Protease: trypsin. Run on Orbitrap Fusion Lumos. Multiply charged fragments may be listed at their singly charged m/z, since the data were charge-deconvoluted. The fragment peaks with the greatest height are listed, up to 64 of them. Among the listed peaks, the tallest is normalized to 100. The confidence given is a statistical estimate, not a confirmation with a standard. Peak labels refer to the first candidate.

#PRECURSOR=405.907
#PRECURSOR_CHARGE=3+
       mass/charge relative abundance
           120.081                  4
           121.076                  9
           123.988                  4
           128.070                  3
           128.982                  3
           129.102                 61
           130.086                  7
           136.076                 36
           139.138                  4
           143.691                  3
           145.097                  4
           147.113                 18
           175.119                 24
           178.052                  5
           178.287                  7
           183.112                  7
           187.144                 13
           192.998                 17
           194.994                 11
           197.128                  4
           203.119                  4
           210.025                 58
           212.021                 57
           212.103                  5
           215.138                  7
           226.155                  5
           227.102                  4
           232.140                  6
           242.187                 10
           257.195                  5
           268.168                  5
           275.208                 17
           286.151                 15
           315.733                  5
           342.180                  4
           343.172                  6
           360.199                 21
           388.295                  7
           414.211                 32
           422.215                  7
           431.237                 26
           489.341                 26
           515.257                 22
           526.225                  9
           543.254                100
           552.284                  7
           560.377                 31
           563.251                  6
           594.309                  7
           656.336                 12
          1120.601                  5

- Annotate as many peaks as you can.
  {"147.113": "y1", "275.208": "y2", "388.295": "y3", "489.341": "y4", "560.377": "y5", "286.151": "b2", "414.211": "b3", "543.254": "b4", "656.336": "b5", "129.102": "y1-H2O", "130.086": "y1-NH3", "257.195": "y2-H2O", "526.225": "b4-NH3", "515.257": "a4"}

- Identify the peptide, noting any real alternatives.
  REQELATLKK [99%]

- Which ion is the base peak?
  The peak at m/z 543.254 belongs to b4, i.e. the first 4 residues (REQE), charge 1+.